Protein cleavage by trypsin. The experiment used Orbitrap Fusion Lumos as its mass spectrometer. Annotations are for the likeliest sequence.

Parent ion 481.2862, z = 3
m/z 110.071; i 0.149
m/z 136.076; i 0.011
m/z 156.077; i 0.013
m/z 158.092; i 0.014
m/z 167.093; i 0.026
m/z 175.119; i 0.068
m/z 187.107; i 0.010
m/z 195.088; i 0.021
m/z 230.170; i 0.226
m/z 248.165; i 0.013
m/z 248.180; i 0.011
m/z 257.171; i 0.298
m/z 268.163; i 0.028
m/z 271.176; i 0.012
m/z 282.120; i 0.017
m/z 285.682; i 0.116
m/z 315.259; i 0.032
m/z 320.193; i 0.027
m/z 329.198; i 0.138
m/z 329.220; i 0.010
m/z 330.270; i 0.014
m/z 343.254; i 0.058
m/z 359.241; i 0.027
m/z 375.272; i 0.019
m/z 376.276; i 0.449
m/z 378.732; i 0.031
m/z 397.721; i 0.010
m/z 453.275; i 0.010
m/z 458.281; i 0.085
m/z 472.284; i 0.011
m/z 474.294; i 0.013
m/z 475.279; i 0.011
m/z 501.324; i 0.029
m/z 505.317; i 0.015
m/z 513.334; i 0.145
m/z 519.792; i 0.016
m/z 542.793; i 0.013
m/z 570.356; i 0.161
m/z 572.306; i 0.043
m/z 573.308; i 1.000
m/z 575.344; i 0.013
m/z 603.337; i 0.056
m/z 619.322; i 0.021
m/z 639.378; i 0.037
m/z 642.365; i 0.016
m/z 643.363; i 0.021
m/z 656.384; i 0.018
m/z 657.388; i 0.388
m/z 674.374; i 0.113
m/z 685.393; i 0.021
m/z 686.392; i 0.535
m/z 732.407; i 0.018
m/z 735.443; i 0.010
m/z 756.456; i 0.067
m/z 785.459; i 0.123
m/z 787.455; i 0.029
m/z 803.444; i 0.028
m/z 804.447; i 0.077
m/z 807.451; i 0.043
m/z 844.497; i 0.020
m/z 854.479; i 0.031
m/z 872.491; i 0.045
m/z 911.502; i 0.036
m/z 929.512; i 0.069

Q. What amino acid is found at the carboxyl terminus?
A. Lysine [K].

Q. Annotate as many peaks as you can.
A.
y1 376.276
y2 513.334
y2²⁺ 257.171
y3 570.356
y3²⁺ 285.682
y4 657.388
y4²⁺ 329.198
y5 756.456
y5²⁺ 378.732
b1 343.254
b2 458.281
b3 573.308
b4 686.392
b5 785.459
b6 872.491
b7 929.512
y4-H2O 639.378
y4-H2O²⁺ 320.193
b6-H2O 854.479
b7-H2O 911.502
a1 315.259
a6 844.497
p-H2O³⁺ 475.279
internal GH-CO 167.093
internal VS 187.107
internal GH 195.088
internal SGH 282.120
imm(H) 110.071
cleaved tag 230.170

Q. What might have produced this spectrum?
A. [TMT6plex]-IDDIVSGHK[TMT6plex]
Confidence: 0.99

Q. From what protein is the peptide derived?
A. T-complex protein 1 subunit gamma (CCT3, A0ABI7XF76), residues 519 to 527.

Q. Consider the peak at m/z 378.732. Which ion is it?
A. Assignment for m/z 378.732: y5²⁺, i.e. the last 5 residues (VSGHK), charge 2+.

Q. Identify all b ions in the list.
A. b1, b2, b3, b4, b5, b6 and b7.

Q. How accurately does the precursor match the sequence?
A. m/z (calc) = 481.2854; error = +1.8 ppm.